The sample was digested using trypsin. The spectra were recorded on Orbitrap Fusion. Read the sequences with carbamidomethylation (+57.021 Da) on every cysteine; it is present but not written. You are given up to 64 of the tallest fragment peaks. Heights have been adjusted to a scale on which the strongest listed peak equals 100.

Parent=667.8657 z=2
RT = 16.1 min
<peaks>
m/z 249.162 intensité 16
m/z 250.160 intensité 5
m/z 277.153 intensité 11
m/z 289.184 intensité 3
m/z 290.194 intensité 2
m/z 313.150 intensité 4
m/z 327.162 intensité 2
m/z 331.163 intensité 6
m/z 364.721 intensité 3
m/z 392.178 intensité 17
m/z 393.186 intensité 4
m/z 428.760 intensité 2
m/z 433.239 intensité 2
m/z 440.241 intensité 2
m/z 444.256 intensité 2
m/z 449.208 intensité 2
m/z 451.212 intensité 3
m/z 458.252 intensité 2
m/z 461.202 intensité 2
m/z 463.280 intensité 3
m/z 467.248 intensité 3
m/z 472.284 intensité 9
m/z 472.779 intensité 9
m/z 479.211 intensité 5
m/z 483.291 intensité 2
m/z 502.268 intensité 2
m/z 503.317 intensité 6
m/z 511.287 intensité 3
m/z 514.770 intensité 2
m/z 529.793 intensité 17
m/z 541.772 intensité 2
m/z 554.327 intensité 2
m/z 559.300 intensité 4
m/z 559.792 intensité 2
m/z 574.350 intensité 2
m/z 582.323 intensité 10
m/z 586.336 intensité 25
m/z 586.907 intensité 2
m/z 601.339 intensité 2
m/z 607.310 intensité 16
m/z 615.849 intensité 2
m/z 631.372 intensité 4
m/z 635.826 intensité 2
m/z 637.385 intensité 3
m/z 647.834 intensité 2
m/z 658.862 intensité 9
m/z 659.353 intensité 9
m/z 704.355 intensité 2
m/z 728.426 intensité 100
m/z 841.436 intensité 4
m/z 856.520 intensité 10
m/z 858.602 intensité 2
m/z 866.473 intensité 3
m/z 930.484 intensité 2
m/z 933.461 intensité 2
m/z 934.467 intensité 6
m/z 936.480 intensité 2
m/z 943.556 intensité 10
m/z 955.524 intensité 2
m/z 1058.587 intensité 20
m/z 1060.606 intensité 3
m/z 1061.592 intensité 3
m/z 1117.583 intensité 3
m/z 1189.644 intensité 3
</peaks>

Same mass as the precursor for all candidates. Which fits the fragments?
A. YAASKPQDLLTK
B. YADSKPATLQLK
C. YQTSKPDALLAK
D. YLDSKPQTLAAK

Choose D, YLDSKPQTLAAK. A count of matched b and y ions gives 1 for A, 1 for B, 3 for C and 20 for D.

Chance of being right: 99%
Marked peaks:
728.426: y7
586.336: y11²⁺
1058.587: y10
529.793: y10²⁺
392.178: b3
249.162: a2
607.310: b5
277.153: b2
582.323: int. PQTLAA
856.520: y8
943.556: y9
472.284: y9²⁺
659.353: parent-NH3²⁺
658.862: parent-H2O²⁺
503.317: y5
479.211: b4
559.300: b10²⁺
631.372: y6
364.721: y7²⁺
289.184: y3
511.287: int. PQTLA
1117.583: b10
463.280: y9-H2O²⁺
461.202: b4-H2O
514.770: b9-H2O²⁺
428.760: y8²⁺
704.355: b6
933.461: b8